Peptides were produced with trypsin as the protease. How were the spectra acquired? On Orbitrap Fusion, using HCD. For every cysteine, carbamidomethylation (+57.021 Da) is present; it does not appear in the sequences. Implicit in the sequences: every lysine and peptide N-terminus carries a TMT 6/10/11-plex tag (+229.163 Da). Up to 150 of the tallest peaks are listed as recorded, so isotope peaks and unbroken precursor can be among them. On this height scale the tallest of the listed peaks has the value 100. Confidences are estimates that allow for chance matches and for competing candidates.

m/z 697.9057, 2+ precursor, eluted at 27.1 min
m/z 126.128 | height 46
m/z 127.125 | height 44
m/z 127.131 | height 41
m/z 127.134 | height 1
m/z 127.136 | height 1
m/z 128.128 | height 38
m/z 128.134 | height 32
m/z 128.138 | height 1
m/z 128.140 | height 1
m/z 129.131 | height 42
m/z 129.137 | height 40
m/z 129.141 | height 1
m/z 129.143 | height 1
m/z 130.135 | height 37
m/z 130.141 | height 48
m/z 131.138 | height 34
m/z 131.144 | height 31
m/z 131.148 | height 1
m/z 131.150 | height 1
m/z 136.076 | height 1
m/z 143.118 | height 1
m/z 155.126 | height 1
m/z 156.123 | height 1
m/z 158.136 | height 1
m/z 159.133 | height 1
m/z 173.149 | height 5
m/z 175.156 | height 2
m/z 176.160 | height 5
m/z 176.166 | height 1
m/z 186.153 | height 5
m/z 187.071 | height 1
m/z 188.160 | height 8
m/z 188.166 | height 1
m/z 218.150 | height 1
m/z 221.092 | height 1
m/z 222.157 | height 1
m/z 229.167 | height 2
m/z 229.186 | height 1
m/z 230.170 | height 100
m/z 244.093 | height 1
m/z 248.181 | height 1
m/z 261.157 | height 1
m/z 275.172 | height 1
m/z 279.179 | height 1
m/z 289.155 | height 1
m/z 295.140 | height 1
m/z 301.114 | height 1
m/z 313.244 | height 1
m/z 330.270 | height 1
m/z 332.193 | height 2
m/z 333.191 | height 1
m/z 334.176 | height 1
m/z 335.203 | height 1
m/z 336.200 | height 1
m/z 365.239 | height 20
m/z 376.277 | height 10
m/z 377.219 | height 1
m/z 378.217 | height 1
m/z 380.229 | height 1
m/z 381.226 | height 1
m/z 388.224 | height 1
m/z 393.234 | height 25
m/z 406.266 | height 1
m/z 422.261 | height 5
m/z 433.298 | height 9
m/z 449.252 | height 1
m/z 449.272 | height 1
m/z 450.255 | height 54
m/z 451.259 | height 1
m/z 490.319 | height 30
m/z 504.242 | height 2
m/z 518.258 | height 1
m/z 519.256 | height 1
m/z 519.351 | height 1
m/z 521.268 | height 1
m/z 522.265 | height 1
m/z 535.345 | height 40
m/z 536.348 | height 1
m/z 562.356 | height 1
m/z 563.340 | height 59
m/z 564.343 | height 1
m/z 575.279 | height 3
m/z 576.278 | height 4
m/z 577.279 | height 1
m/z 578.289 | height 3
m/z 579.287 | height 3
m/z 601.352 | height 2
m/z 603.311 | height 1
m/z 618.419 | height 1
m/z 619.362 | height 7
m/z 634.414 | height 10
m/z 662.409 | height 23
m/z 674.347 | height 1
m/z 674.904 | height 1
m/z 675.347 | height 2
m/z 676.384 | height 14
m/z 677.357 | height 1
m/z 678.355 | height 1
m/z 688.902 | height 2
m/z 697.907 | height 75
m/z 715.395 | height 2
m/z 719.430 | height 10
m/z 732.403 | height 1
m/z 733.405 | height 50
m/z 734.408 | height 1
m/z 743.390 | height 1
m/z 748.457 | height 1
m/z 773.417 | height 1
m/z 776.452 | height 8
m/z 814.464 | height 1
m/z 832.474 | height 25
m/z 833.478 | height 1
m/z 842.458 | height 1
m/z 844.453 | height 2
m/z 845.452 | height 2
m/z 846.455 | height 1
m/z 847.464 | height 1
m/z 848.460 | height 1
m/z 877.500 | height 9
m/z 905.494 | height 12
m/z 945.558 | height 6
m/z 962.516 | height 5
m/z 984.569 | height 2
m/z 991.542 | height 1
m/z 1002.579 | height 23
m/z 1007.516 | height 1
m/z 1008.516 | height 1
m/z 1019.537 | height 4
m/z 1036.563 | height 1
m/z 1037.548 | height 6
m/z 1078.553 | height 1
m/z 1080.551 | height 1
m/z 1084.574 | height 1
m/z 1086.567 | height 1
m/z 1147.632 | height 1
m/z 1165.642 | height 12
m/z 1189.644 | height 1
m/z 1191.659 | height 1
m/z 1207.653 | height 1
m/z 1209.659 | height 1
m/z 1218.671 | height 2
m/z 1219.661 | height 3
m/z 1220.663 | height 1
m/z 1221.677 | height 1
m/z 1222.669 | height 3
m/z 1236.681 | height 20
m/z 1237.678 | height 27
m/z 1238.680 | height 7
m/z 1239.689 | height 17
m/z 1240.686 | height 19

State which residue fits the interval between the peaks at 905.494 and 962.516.
Delta = 57.022; match: glycine (G) (residue mass 57.021).

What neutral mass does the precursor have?
1393.797 Da, which is the difference m/z − 1.00728 multiplied by 2.

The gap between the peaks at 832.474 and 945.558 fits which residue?
A difference of 113.084 is observed; it matches leucine or isoleucine (L/I), residue mass 113.084.

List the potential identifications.
- YGLVGGEGGK	near certain

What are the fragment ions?
tag reporter	126.128
tag reporter	127.125
tag reporter	127.131
tag reporter	127.134
tag reporter	127.136
tag reporter	128.128
tag reporter	128.134
tag reporter	128.138
tag reporter	128.140
tag reporter	129.131
tag reporter	129.137
tag reporter	129.141
tag reporter	129.143
tag reporter	130.135
tag reporter	130.141
tag reporter	131.138
tag reporter	131.144
tag reporter	131.148
tag reporter	131.150
immonium Y	136.076
int(GE)	187.071
whole tag	230.170
int(GGE)	244.093
int(GGEG)	301.114
a1	365.239
y1	376.277
b1	393.234
a2	422.261
y2	433.298
b2	450.255
b2+i	451.259
y3	490.319
a3	535.345
a3+i	536.348
b3	563.340
b3+i	564.343
y4-H2O	601.352
y4	619.362
a4	634.414
b4	662.409
y5	676.384
precursor-H2O^2	688.902
precursor^2	697.907
y6-H2O	715.395
b5	719.430
y6	733.405
y6+i	734.408
a6	748.457
b6	776.452
y7-H2O	814.464
y7	832.474
y7+i	833.478
a7	877.500
b7	905.494
y8	945.558
b8	962.516
y9-H2O	984.569
a9	991.542
y9	1002.579
b9	1019.537

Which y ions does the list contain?
y1, y2, y3, y4, y5, y6, y7, y8 and y9.